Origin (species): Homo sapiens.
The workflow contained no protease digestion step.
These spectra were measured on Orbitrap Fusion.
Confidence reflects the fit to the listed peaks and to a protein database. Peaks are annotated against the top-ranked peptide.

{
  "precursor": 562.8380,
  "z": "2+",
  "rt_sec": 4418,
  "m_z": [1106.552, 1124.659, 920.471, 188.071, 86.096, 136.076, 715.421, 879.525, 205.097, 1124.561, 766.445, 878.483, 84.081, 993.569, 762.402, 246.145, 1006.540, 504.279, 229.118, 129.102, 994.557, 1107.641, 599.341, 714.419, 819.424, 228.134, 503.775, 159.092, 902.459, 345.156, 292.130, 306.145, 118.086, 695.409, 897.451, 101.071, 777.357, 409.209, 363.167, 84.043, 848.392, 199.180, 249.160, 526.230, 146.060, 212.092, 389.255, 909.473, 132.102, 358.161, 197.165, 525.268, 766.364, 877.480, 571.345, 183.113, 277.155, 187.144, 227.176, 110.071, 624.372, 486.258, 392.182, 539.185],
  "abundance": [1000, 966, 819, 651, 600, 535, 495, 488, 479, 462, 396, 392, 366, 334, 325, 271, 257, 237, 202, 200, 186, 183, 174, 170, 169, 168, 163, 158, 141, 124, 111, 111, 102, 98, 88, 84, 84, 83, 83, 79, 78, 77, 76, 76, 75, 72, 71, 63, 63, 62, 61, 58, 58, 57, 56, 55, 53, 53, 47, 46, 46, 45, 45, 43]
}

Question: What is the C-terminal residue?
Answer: Leucine or isoleucine (L/I)

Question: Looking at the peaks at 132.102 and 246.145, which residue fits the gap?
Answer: The residue mass of asparagine (N) is 114.043, which matches the gap of 114.043.

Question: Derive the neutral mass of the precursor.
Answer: By the relation M = (m/z − 1.00728) × 2, M is 1123.661 Da.

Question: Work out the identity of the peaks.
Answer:
* 84.08 = immonium K-NH3
* 86.10 = immonium L/I
* 132.10 = y1
* 228.13 = y2-H2O
* 229.12 = y2-NH3
* 246.15 = y2
* 624.37 = b6
* 695.41 = b7
* 766.45 = b8
* 879.53 = b9
* 993.57 = b10

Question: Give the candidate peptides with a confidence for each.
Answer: KLLGPDAAINL
Conf.: very high
Lower-ranked matches: nothing close
Likely interfering peptide: KLDELYGTW/2 at m/z 562.79, with y1 205.10, y2 306.15, y3 363.17, b4 486.26, y4 526.23, b5 599.34, b6 762.40, b7 819.42, b8 920.47